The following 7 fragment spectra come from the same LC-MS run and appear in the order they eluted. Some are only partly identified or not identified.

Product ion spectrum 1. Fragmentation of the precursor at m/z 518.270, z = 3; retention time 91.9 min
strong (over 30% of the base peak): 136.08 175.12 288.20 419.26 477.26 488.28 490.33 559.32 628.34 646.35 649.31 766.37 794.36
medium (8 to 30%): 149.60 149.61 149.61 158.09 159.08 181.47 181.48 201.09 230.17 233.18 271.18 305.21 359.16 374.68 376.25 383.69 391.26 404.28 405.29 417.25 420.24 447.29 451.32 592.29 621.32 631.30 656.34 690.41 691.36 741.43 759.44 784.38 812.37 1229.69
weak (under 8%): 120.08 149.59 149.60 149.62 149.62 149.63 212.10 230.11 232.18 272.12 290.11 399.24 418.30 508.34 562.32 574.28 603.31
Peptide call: [+304.2071]-DGN[-17.0265]GYISAAELR
Estimated confidence: 75%
Alternative assignments: -
Identified fragments: 175.12 (y1), 288.20 (y2), 417.25 (y3), 488.28 (y4), 559.32 (y5), 646.35 (y6), 759.44 (y7), 420.24 (b1), 477.26 (b2), 574.28 (b3), 631.30 (b4), 794.36 (b5), 158.09 (y1-NH3), 271.18 (y2-NH3), 399.24 (y3-H2O), 628.34 (y6-H2O), 741.43 (y7-H2O), 603.31 (a4), 766.37 (a5), 159.08 (internal-SA), 201.09 (internal-AE), 212.10 (internal-SAA-H2O), 230.11 (internal-SAA), 272.12 (internal-AAE), 359.16 (internal-SAAE), 136.08 (Y immonium), 305.21 (cleaved tag)

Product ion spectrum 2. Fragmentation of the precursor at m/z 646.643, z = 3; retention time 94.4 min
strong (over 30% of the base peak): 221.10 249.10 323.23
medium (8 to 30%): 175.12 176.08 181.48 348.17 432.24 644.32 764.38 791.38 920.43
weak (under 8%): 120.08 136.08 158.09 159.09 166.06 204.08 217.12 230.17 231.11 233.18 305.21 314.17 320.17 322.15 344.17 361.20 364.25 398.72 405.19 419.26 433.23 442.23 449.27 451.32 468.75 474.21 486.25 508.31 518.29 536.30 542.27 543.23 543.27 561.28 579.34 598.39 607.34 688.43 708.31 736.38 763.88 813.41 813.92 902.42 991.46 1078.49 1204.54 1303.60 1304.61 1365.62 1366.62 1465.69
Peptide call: [+304.2071]-Q[-17.0265]HVGSSAEFM[+15.9949]EAWR
Estimated confidence: 35%
Alternative assignments: -
Identified fragments: 175.12 (y1), 361.20 (y2), 432.24 (y3), 561.28 (y4), 708.31 (y5), 398.72 (b5(2+)), 442.23 (b6(2+)), 542.27 (b8(2+)), 158.09 (y1-NH3), 344.17 (y2-NH3), 543.27 (y4-H2O), 644.32 (y5-CH4SO), 791.38 (y6-CH4SO), 920.43 (y7-CH4SO), 991.46 (y8-CH4SO), 1078.49 (y9-CH4SO), 433.23 (b6-H2O(2+)), 468.75 (b7-H2O(2+)), 120.08 (F immonium), 159.09 (W immonium), 305.21 (cleaved tag)

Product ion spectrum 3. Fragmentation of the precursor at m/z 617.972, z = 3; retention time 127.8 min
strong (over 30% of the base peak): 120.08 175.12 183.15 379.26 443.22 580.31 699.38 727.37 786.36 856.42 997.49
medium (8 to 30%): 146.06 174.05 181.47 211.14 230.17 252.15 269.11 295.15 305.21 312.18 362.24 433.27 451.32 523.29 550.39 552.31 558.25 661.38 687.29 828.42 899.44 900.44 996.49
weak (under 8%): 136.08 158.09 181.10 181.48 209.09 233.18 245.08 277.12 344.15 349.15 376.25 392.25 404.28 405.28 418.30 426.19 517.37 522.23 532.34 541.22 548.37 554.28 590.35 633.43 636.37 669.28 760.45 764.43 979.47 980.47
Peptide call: [+304.2071]-GW[+31.9898]FEPIVEDMHR
Estimated confidence: 90%
Alternative assignments: -
Identified fragments: 175.12 (y1), 312.18 (y2), 443.22 (y3), 558.25 (y4), 687.29 (y5), 344.15 (y5(2+)), 786.36 (y6), 899.44 (y7), 996.49 (y8), 362.24 (b1), 580.31 (b2), 727.37 (b3), 856.42 (b4), 158.09 (y1-NH3), 295.15 (y2-NH3), 426.19 (y3-NH3), 541.22 (y4-NH3), 669.28 (y5-H2O), 979.47 (y8-NH3), 552.31 (a2), 699.38 (a3), 828.42 (a4), 183.15 (internal-PI-CO), 211.14 (internal-PI), 245.08 (internal-ED), 269.11 (internal-MH), 277.12 (internal-FE), 554.28 (internal-PIVED), 120.08 (F immonium), 305.21 (cleaved tag), 900.44 (y7 M+1)

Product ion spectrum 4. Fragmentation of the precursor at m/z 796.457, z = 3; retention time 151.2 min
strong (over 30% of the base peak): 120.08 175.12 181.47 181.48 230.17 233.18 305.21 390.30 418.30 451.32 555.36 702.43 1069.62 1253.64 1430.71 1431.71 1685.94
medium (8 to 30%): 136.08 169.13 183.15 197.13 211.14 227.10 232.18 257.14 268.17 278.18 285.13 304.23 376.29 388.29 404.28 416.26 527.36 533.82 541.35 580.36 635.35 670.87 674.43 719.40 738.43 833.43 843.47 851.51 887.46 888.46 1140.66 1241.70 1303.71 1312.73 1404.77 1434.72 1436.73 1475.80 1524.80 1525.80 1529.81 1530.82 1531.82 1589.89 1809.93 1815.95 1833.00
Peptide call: no confident match

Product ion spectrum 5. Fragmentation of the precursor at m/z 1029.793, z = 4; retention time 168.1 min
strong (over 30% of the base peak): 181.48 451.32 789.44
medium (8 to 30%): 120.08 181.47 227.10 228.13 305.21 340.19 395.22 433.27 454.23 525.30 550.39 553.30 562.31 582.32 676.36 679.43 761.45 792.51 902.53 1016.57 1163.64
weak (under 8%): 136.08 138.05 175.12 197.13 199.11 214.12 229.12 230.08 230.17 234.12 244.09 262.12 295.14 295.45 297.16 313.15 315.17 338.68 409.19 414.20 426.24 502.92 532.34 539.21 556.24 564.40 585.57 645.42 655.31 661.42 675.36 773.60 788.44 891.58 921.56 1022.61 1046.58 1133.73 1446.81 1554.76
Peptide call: [+304.2071]-QENIINFFEDNFVPEINVTTPSQNEVLEVK[+304.2071] as its M+1 isotope
Estimated confidence: 90%
Alternative assignments: -
Identified fragments: 451.32 (y1), 550.39 (y2), 679.43 (y3), 792.51 (y4), 891.58 (y5), 1446.81 (y10), 433.27 (b1), 562.31 (b2), 676.36 (b3), 789.44 (b4), 902.53 (b5), 1016.57 (b6), 1163.64 (b7), 661.42 (y3-H2O), 761.45 (a4), 197.13 (internal-VP), 199.11 (internal-TP), 214.12 (internal-NV), 227.10 (internal-PE), 228.13 (internal-NI), 229.12 (internal-EV), 230.08 (internal-DN), 234.12 (internal-NF-CO), 244.09 (internal-EN), 262.12 (internal-NF), 295.14 (internal-FF), 297.16 (internal-NVT-H2O), 313.15 (internal-PSQ), 315.17 (internal-NVT), 340.19 (internal-PEI), 409.19 (internal-NFF), 414.20 (internal-TPSQ), 454.23 (internal-PEIN), 539.21 (internal-FFED), 553.30 (internal-PEINV), 556.24 (internal-PSQNE), 655.31 (internal-PSQNEV), 120.08 (F immonium), 305.21 (cleaved tag)

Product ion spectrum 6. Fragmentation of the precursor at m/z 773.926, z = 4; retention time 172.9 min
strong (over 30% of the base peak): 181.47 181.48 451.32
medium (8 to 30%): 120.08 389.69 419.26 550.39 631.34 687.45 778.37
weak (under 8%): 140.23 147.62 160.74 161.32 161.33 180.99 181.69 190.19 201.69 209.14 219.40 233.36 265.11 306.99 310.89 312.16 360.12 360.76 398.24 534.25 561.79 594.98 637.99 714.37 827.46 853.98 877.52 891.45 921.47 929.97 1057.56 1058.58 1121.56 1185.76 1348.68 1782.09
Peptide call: [+304.2071]-NPDM[+15.9949]LFTIHPVDGTFLVWHVK[+304.2071] as its M+2 isotope
Estimated confidence: 90%
Alternative assignments: -
Identified fragments: 451.32 (y1), 550.39 (y2), 687.45 (y3), 419.26 (b1), 631.34 (b3), 778.37 (b4), 891.45 (b5), 929.97 (b14(2+)), 714.37 (b4-CH4SO), 827.46 (b5-CH4SO), 1121.56 (b7-H2O), 312.16 (internal-PVD), 360.12 (internal-PDM[+15.9949]), 120.08 (F immonium)

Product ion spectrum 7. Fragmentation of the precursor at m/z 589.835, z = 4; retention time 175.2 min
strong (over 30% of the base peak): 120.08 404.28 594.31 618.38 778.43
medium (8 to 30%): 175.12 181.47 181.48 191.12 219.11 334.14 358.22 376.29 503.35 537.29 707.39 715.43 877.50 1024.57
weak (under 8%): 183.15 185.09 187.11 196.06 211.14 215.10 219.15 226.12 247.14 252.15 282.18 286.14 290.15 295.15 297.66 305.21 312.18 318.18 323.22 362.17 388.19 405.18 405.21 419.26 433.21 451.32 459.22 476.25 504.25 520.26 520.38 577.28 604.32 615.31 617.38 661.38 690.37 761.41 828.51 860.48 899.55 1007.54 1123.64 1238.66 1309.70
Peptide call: [+304.2071]-VVDPLAFADVFVALGPQHR as its M+1 isotope
Estimated confidence: 99%
Alternative assignments: -
Identified fragments: 175.12 (y1), 312.18 (y2), 537.29 (y4), 594.31 (y5), 297.66 (y5(2+)), 707.39 (y6), 778.43 (y7), 877.50 (y8), 1024.57 (y9), 1123.64 (y10), 1238.66 (y11), 1309.70 (y12), 404.28 (b1), 503.35 (b2), 618.38 (b3), 715.43 (b4), 828.51 (b5), 899.55 (b6), 295.15 (y2-NH3), 520.26 (y4-NH3), 577.28 (y5-NH3), 690.37 (y6-NH3), 761.41 (y7-NH3), 860.48 (y8-NH3), 1007.54 (y9-NH3), 376.29 (a1), 183.15 (internal-PL-CO), 187.11 (internal-VD-CO), 191.12 (internal-AF-CO), 211.14 (internal-PL), 215.10 (internal-VD), 219.11 (internal-AF), 219.15 (internal-VF-CO), 226.12 (internal-PQ), 247.14 (internal-VF), 282.18 (internal-PLA), 286.14 (internal-ADV), 290.15 (internal-AFA), 318.18 (internal-FVA), 334.14 (internal-FAD), 362.17 (internal-DVF), 405.18 (internal-AFAD), 433.21 (internal-FADV), 615.31 (internal-PLAFAD), 120.08 (F immonium), 305.21 (cleaved tag)

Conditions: Organisms in this study: Homo sapiens and Mus musculus. The sample: run type: fraction series; material: hippocampus; tmt channels: wild type and Crbn knockout mice (4 each); fraction: 10. Cleaved with trypsin. Fragmentation: HCD; instrument: Orbitrap Eclipse.